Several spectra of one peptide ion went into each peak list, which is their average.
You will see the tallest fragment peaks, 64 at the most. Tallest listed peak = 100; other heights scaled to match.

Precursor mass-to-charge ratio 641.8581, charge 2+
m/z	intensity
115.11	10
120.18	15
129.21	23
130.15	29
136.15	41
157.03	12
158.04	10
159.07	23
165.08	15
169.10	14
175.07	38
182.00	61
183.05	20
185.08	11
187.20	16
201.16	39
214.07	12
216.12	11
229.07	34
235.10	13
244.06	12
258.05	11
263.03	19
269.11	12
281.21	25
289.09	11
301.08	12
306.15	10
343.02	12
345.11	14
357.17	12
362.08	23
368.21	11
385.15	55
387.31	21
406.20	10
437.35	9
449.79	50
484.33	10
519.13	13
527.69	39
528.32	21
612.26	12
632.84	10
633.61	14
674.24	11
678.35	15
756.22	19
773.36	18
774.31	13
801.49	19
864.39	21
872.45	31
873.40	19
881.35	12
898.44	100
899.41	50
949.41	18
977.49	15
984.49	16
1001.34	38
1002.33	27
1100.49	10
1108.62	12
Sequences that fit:
1. VERPPVWLMR (confidence 0.99)
Modified residues: none; Elemental formula: C59H95N17O13S; Theoretical neutral mass: 1281.7016 Da; Share of listed intensity explained: 42%; Bond coverage: 7 of 9; Protein: Uroporphyrinogen decarboxylase, chloroplastic (LES22, O81220); Protein's organism: Zea mays; Residues the ladder does not order: V1-E2, P5-V6
Ions assigned: 157.03 [y(1)-H2O], 159.07 [imm. W], 175.07 [y(1)], 201.16 [a(2)], 229.07 [b(2)], 289.09 [y(2)-NH3], 306.15 [y(2)], 357.17 [a(3)], 368.21 [b(3)-NH3], 385.15 [b(3)], 449.79 [y(7) 2+], 527.69 [y(8) 2+], 632.84 [precursor-H2O 2+], 678.35 [b(6)], 801.49 [y(6)], 864.39 [b(7)], 898.44 [y(7)], 899.41 [y(7) iso1], 977.49 [b(8)], 1108.62 [b(9)]

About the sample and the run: The sample analysed here came from Zea mays. The peptide ions were fragmented by HCD. Fragments were measured at unit resolution, so match them within 0.5 m/z.